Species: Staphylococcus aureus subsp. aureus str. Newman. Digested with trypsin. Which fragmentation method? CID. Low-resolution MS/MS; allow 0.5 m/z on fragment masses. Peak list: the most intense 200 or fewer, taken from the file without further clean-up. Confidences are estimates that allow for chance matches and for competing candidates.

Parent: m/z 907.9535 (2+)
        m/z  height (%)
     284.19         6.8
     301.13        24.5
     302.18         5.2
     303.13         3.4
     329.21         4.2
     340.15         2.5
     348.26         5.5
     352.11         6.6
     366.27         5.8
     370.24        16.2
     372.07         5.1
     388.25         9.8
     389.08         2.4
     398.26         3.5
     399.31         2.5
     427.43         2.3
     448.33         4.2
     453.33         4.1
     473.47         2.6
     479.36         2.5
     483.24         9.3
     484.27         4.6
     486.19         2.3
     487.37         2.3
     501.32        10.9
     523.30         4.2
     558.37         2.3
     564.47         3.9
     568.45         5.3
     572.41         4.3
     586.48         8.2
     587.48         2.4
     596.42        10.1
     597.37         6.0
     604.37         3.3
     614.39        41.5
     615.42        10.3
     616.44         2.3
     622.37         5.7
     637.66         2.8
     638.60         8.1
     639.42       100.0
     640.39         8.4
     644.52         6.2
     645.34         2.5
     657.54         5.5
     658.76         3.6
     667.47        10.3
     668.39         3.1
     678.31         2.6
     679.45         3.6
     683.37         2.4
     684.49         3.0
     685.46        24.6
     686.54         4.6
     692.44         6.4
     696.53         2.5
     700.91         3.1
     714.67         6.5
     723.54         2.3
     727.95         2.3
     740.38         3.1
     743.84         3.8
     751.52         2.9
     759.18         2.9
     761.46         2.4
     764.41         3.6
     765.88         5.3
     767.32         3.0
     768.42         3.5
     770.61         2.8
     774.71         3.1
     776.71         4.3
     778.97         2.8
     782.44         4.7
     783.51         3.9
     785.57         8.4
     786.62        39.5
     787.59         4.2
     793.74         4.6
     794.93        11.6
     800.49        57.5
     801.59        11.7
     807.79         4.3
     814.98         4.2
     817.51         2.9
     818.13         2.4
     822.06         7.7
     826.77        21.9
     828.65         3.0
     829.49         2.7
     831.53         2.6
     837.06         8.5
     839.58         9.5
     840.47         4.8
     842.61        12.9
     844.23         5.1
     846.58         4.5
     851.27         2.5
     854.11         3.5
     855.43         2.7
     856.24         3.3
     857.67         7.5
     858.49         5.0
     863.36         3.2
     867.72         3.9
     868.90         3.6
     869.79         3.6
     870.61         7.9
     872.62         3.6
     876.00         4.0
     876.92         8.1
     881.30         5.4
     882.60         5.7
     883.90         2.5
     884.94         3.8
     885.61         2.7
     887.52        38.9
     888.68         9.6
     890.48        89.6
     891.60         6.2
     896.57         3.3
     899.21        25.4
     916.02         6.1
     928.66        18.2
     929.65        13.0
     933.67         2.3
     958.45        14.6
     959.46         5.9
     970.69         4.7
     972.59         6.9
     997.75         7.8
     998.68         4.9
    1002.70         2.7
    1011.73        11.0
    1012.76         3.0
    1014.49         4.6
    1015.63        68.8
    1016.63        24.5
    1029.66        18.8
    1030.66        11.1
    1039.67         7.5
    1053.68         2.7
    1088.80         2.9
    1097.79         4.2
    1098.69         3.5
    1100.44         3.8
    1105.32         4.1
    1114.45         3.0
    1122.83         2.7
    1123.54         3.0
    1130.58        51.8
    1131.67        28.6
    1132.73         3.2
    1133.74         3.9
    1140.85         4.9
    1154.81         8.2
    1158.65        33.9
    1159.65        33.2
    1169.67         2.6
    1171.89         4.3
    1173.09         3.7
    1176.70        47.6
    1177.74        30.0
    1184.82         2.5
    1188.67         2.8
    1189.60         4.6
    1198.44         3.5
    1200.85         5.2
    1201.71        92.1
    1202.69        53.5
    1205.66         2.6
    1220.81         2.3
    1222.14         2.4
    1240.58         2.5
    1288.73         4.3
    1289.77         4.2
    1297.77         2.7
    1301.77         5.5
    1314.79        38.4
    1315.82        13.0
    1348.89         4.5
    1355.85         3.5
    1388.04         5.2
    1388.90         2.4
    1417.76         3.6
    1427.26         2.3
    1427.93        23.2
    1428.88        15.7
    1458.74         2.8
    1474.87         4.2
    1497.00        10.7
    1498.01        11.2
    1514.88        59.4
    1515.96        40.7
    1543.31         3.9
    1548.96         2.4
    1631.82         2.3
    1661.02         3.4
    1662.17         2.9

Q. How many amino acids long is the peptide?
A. The peptide is 16 residues long.

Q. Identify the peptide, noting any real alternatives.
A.
- YHSLIADGATFPNC[+57.0215]LK[+8.0142]	0.99

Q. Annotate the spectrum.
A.
ion	m/z
y5	639.42
y11	1201.71
y9	1015.63
y14	1514.88
b7	800.49
y11 M+1	1202.69
y10	1130.58
b11	1176.70
b5	614.39
y14 M+1	1515.96
y6	786.62
y7	887.52
y12	1314.79
b11-H2O	1158.65
b11 M+1	1177.74
y10 M+1	1131.67
parent-H2O(2+)	899.21
b6	685.46
b2	301.13
y9 M+1	1016.63
y13	1427.93
y15(2+)	826.77
b10	1029.66
b9	928.66
b3-H2O	370.24
y13 M+1	1428.88
y8	958.45
y12 M+1	1315.82
b9 M+1	929.65
b7 M+1	801.59
b10 M+1	1030.66
b4	501.32
b5 M+1	615.42
b6-H2O	667.47
b5-H2O	596.42
b3	388.25
y7 M+1	888.68
b8-H2O	839.58
b4-H2O	483.24
y5 M+1	640.39
a5	586.48
y8 M+1	959.46
y5-NH3	622.37
b8-H2O M+1	840.47
b7-H2O	782.44
b6 M+1	686.54
y6 M+1	787.59
b6-H2O M+1	668.39
y12-NH3	1297.77
b3 M+1	389.08

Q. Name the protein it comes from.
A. Para-aminobenzoate synthase component II (pabA, A0A0H3K6Q7), residues 128 to 143.